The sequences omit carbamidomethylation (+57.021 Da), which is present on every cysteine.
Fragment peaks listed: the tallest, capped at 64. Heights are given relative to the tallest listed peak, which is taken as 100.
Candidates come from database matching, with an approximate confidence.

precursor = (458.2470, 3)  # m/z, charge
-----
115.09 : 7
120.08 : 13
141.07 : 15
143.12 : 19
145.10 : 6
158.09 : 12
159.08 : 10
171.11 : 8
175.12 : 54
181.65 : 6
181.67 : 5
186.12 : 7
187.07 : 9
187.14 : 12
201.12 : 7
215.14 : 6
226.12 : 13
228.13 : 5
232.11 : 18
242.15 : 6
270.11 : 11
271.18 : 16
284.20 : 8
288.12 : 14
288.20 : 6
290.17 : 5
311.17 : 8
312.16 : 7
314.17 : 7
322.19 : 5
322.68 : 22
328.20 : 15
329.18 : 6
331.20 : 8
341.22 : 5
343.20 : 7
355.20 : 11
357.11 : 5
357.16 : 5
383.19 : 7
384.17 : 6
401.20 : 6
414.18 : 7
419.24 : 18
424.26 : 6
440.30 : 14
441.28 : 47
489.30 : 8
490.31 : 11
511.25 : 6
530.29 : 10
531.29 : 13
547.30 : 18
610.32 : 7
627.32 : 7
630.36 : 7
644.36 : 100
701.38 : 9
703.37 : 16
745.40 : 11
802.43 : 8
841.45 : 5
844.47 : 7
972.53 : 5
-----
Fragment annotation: 158.09 is y1-NH3+, 159.08 is a2+, 175.12 is y1+, 187.07 is b2+, 187.14 is internal TI-CO, 201.12 is internal VT, 215.14 is internal TI, 226.12 is internal PQ, 228.13 is internal QV, 242.15 is internal IQ, 270.11 is b3-H2O+, 271.18 is y2-NH3+, 288.12 is b3+, 288.20 is y2+, 311.17 is internal QVT-H2O, 314.17 is y5-NH3++, 322.68 is y5++, 329.18 is internal QVT, 341.22 is internal IQV, 343.20 is internal TIQ, 357.16 is internal PQM, 383.19 is b4-H2O+, 401.20 is b4+, 419.24 is y3+, 511.25 is b5-H2O+, 547.30 is y4+, 610.32 is b6-H2O+, 627.32 is y5-NH3+, 644.36 is y5+, 745.40 is y6+, 844.47 is y7+, 972.53 is y8+
Candidates, best first:
1. ADTIQVTPQMLR	very high
Chemical formula: C58H101N17O19S | Bonds covered: 10 of 11 | Source protein: ESAT-6-like protein EsxD (esxD, O05453) | Position in protein: 2-13 | Neutral mass: 1371.719 Da | Residues the ladder does not order: A1-D2

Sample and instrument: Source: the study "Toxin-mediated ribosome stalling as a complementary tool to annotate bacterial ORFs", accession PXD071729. The analysed material came from Mycobacterium tuberculosis H37Rv. Digestion was done with trypsin. Note that the instrument was Orbitrap Eclipse.